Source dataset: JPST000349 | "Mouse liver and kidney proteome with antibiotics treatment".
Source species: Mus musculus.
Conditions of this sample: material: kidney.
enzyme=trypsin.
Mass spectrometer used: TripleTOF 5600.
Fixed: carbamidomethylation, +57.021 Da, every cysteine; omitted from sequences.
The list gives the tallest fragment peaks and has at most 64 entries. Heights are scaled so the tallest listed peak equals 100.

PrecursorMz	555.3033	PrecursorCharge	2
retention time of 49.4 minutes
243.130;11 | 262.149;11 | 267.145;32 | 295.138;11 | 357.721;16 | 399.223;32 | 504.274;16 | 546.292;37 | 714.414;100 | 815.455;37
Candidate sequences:
#1 FFTPILESR (0.99)
Formula: C53H80N12O14
Precursor error: +0.3 ppm
Share of listed intensity explained: 95%
Residues the ladder does not order: P4-I5, L6-E7, S8-R9
Fragment matches: 262.149 = y2+, 504.274 = y4+, 714.414 = y6+, 815.455 = y7+, 295.138 = b2+, 399.223 = y7-H2O++, 267.145 = a2+, 546.292 = parent-H2O++, 243.130 = int(LE)